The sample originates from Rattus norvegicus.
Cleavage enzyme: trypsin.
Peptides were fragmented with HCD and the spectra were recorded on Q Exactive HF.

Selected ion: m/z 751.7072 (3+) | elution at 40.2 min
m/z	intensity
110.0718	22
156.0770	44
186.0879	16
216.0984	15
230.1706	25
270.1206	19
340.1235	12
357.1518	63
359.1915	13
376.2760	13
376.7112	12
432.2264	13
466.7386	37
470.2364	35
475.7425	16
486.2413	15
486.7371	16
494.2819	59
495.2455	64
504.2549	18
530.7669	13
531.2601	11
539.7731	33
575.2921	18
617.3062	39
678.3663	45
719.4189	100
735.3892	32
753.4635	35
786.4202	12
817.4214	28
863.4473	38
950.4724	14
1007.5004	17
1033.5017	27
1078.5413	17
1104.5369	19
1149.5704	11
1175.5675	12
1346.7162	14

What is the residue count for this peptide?
20 residues long.

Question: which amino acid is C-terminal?
H, that is, histidine.

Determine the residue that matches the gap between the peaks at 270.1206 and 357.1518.
They sit 87.0312 apart, and that matches serine (S) (residue mass 87.0320).

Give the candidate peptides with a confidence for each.
(tmt)-YTPSGQSGAAASESLFISNH
Posterior probability: 99%

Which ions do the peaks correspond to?
  357.15 y3
  494.28 b2
  678.37 b4
  156.08 y1
  617.31 y5
  863.45 b6
  470.24 y4
  735.39 b5
  817.42 y7
  1033.50 y9
  230.17 cleaved tag
  110.07 imm H
  270.12 y2
  1104.54 y10
  1007.50 b8
  1078.54 b9
  186.09 internal GQ
  216.10 internal QS
  950.47 b7
  340.12 y3-17
  1175.57 y11
  1149.57 b10

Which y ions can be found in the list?
y1, y2, y3, y4, y5, y7, y9, y10 and y11.

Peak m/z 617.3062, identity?
That peak, m/z 617.3062, is y5: the last 5 residues (FISNH), charge 1+.

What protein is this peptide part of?
Fructose-bisphosphate aldolase A (Aldoa, P05065), residues 343 to 362 (not unique: other genes encoding it, 1).

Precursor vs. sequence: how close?
Against the calculated m/z of 751.7044, the error is +3.8 ppm.